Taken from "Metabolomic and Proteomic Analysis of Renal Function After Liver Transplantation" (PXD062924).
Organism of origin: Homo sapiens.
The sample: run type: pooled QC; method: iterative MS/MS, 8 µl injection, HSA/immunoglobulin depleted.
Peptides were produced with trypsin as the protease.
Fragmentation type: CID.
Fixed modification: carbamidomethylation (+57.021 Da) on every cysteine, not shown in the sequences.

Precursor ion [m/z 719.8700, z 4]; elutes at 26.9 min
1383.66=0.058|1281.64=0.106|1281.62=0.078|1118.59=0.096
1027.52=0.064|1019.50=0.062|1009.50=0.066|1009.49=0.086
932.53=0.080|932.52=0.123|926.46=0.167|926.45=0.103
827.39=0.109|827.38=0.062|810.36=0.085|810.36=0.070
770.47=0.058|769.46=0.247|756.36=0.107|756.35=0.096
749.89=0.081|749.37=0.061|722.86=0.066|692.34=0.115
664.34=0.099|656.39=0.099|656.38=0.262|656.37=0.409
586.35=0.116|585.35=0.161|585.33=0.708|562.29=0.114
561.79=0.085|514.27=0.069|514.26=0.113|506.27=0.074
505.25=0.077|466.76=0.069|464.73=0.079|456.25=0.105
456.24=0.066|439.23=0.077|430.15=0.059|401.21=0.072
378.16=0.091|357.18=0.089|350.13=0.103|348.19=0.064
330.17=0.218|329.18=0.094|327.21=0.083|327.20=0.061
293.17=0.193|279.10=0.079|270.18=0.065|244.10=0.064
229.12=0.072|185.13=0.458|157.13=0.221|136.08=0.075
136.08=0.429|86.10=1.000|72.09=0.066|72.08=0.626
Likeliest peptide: AIAANEADAVTLDAGLVYDAYLAPNNLK, very likely
PTMs: none | Chemical formula: C128H202N32O43 | Precursor mass error: -3.3 ppm | Bond coverage: 13 of 27 | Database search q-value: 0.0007 | Precursor neutral mass: 2875.451 Da | Stretches of unproven order: A1-I2, N5-D8, L12-G15, L16-V17, D19-A20, P24-K28
Assignments:
1383.66=0.058 "b15"|1281.64=0.106 "y11"|1281.62=0.078 "unassigned"|1118.59=0.096 "y10"
1027.52=0.064 "b11"|1019.50=0.062 "unassigned"|1009.50=0.066 "b11-H2O"|1009.49=0.086 "unassigned"
932.53=0.080 "unassigned"|932.52=0.123 "y8"|926.46=0.167 "b10"|926.45=0.103 "unassigned"
827.39=0.109 "b9"|827.38=0.062 "unassigned"|810.36=0.085 "b9-NH3"|810.36=0.070 "unassigned"
770.47=0.058 "unassigned"|769.46=0.247 "y7"|756.36=0.107 "unassigned"|756.35=0.096 "b8"
749.89=0.081 "unassigned"|749.37=0.061 "unassigned"|722.86=0.066 "unassigned"|692.34=0.115 "unassigned"
664.34=0.099 "unassigned"|656.39=0.099 "unassigned"|656.38=0.262 "unassigned"|656.37=0.409 "y6"
586.35=0.116 "unassigned"|585.35=0.161 "unassigned"|585.33=0.708 "y5"|562.29=0.114 "unassigned"
561.79=0.085 "unassigned"|514.27=0.069 "unassigned"|514.26=0.113 "unassigned"|506.27=0.074 "unassigned"
505.25=0.077 "unassigned"|466.76=0.069 "y8^2"|464.73=0.079 "unassigned"|456.25=0.105 "unassigned"
456.24=0.066 "unassigned"|439.23=0.077 "internal PNNL"|430.15=0.059 "internal NEAD"|401.21=0.072 "internal TLDA"
378.16=0.091 "internal VYD"|357.18=0.089 "internal ADAV"|350.13=0.103 "internal YDA"|348.19=0.064 "internal AYL"
330.17=0.218 "internal TLD"|329.18=0.094 "unassigned"|327.21=0.083 "b4"|327.20=0.061 "unassigned"
293.17=0.193 "y5^2"|279.10=0.079 "internal YD"|270.18=0.065 "internal GLV"|244.10=0.064 "unassigned"
229.12=0.072 "internal LD"|185.13=0.458 "b2"|157.13=0.221 "a2"|136.08=0.075 "unassigned"
136.08=0.429 "imm(Y)"|86.10=1.000 "imm(L/I)"|72.09=0.066 "unassigned"|72.08=0.626 "imm(V)"